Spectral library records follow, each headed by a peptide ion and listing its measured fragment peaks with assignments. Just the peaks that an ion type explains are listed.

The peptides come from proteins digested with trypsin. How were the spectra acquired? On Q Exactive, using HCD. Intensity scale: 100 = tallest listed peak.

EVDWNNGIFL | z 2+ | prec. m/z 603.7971
86.0975   41 <imm(L/I)>
120.0817   100 <imm(F)>
132.1028   19 <y1>
159.0928   5 <imm(W)>
201.1244   4 <a2>
211.1091   3 <b2-H2O>
229.0949   3 <NN internal>
229.1196   2 <b2>
261.1602   2 <y2-H2O>
279.1719   68 <y2>
285.1579   2 <NGI internal>
286.1158   4 <NNG internal>
302.1154   2 <DW internal>
326.1362   3 <b3-H2O>
344.1475   1 <b3>
399.2018   2 <NNGI internal>
416.1581   1 <DWN internal>
472.1966   1 <WNNG internal>
512.2175   2 <b4-H2O>
644.2727   2 <b5>
758.3128   1 <b6>
787.3409   1 <a7>
797.3264   9 <b7-H2O>
798.3117   9 <b7-NH3>
815.3358   8 <b7>
900.4219   2 <a8>
910.4027   1 <b8-H2O>
911.3945   7 <b8-NH3>
928.4197   4 <b8>
Est. probability: 0.99

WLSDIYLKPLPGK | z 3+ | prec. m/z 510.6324
129.1031   78 <y1-H2O>
130.0871   12 <y1-NH3>
136.0764   30 <imm(Y)>
147.1136   20 <y1>
159.0925   93 <imm(W)>
173.1298   8 <LS-CO internal>
201.1245   23 <LS internal>
204.1354   15 <y2>
242.1870   8 <LK internal>
249.1611   13 <IY-CO internal>
272.1772   72 <a2>
277.1559   9 <IY internal>
283.1781   9 <y3-H2O>
298.1415   9 <LSD-H2O internal>
300.1729   11 <b2>
301.1886   100 <y3>
316.1520   38 <LSD internal>
458.2895   16 <y8 2+>
479.2162   15 <SDIY internal>
504.9564   32 <parent-NH3 3+>
514.8310   20 <y9 2+>
572.3452   16 <y10 2+>
615.8615   70 <y11 2+>
639.4220   38 <y6>
672.4043   33 <y12 2+>
752.5071   38 <y7>
915.5703   59 <y8>
Est. probability: 0.99